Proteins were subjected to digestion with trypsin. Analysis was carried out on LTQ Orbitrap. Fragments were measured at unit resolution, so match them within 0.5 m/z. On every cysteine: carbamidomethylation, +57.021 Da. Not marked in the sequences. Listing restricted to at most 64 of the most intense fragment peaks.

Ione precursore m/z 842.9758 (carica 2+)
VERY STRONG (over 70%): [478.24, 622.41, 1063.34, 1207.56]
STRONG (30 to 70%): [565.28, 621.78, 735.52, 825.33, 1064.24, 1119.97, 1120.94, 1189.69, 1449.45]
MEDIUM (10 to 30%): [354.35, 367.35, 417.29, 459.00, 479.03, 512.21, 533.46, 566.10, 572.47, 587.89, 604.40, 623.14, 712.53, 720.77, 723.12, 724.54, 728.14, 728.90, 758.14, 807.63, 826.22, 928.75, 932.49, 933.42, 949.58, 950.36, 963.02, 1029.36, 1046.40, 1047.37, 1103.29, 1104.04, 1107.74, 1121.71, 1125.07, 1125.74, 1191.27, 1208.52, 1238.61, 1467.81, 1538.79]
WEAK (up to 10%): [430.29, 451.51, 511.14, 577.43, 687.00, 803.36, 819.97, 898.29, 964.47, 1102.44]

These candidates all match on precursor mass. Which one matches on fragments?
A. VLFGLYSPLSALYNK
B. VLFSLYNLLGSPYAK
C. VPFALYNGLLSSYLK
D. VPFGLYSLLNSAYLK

B, namely VLFSLYNLLGSPYAK. b and y ions matched: 2 for A, 14 for B, 1 for C and 2 for D.

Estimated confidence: 99%
Ions assigned: y4 478.24, y5 565.28, y6 622.41, y7 735.52, y10 1125.74, y11 1238.61, b8 950.36, b11 1207.56, b13 1467.81, b14 1538.79, b8-H2O 932.49, b8-NH3 933.42, b11-H2O 1189.69, y5 M+1 566.10, b11 M+1 1208.52